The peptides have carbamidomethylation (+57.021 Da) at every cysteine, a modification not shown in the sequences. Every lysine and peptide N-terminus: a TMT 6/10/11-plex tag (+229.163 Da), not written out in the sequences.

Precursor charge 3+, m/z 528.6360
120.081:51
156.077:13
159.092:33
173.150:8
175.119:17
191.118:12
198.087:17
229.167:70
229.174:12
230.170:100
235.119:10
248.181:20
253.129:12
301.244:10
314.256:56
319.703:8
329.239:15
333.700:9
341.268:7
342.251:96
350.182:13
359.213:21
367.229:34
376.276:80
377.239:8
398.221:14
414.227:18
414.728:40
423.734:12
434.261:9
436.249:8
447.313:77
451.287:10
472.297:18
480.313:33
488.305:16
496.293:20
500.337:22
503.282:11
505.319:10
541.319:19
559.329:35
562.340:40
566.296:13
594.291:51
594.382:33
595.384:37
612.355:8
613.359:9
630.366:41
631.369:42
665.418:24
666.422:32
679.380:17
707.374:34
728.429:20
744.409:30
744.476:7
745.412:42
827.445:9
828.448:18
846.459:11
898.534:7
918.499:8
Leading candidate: HLWENLGEK (very strong)
PTMs: only the fixed ones | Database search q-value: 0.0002 | Protein match: Microtubule-actin cross-linking factor 1 (Macf1, D3ZHV2) | Location: 4244-4252 | Species: Rattus norvegicus | Precursor neutral mass: 1582.886 Da
Fragment assignments: {"y1": 376.28, "y2": 505.32, "y3": 562.34, "b1": 367.23, "b2": 480.31, "b3++": 333.70, "b4++": 398.22, "immonium W": 159.09, "tag ion": 230.17}

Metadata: The sample derives from Rattus norvegicus. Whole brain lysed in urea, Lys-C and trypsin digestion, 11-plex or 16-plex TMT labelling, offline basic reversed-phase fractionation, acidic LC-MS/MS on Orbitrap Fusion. Recorded for this sample: material: whole brain. Proteins were subjected to digestion with trypsin. MS/MS on Orbitrap Fusion, fragmentation by HCD.